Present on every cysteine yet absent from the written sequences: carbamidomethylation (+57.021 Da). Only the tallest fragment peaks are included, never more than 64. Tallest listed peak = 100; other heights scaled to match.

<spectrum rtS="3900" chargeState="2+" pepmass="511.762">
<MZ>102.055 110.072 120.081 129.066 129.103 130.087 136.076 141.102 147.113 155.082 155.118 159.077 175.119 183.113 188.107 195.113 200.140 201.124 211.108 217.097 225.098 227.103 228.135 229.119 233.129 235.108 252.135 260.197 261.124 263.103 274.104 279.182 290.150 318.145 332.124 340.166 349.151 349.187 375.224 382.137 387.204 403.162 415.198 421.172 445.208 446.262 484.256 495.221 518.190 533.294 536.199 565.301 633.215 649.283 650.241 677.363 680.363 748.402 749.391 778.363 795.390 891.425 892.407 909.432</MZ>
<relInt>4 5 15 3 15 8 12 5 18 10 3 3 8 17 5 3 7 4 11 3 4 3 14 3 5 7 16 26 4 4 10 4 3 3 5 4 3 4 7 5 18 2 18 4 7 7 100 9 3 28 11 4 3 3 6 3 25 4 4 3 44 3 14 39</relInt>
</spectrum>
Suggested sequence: INN(deam)FSADIK (prob. 99%)
Elemental formula: C45H71N11O16
Calculated mass: 1021.5080 Da
Backbone bonds with an ion: 8 of 8
Protein: Plastin-3 (PLS3, P13797)
Protein's organism: Homo sapiens
Precursor neutral mass: 1021.509 Da
Residues the ladder does not order: none
Identified fragments: {"120.081": "imm F", "129.103": "y(1)-H2O", "130.087": "y(1)-NH3", "147.113": "y(1)", "159.077": "internal SA", "200.140": "a(2)", "201.124": "internal DI-CO", "211.108": "b(2)-NH3", "217.097": "internal FS-H2O", "228.135": "b(2)", "229.119": "internal DI", "235.108": "internal FS", "260.197": "y(2)", "263.103": "internal N(deam)F", "274.104": "internal SAD", "375.224": "y(3)", "421.172": "internal N(deam)FSA", "446.262": "y(4)", "533.294": "y(5)", "680.363": "y(6)", "778.363": "y(7)-NH3", "795.390": "y(7)", "891.425": "y(8)-H2O", "892.407": "y(8)-NH3", "909.432": "y(8)"}

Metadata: Sampled organism(s): Homo sapiens. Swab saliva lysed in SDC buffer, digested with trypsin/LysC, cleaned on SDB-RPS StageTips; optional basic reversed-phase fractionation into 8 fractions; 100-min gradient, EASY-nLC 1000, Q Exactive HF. Digestion: trypsin. Fragmentation by HCD.